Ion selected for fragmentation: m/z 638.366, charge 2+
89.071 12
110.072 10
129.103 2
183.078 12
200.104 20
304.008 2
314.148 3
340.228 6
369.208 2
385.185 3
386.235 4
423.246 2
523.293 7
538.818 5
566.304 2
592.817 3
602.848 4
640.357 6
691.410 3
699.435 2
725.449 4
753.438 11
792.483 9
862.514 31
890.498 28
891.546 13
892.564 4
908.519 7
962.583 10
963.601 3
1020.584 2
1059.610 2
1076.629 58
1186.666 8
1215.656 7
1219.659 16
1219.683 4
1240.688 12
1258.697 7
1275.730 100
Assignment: AQQGVRIFIML (confident)
Modifications: none; Chemical formula: C58H98N16O14S; Backbone bonds with an ion: 6 of 10; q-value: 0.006; From protein: Phospholipase D1 (PLD1, Q13393); Location: 409-419; Protein's organism: Homo sapiens; Observed mass: 1274.717 Da
Annotation: y4 at 523.293 | y6 +RI at 792.483 | y7 +V at 891.546 | y9 +QG at 1076.629 | y9++ at 538.818 | y10++ +Q at 602.848 | b2 +AQ at 200.104 | b4 +QG at 385.185 | b6 +VR at 640.357 | b7 +I at 753.438 | y9-NH3 at 1059.610 | b2-NH3 at 183.078 | p at 1275.730 | internal-QQG at 314.148

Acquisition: The sample is from Homo sapiens. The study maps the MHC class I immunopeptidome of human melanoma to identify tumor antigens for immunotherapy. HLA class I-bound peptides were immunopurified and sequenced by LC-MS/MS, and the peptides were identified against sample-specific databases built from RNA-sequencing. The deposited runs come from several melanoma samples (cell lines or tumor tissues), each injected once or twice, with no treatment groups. The sample: extract: MHC class I immunoprecipitated peptides. Proteolytic digestion was not part of the sample preparation. Analysis was carried out on orbitrap.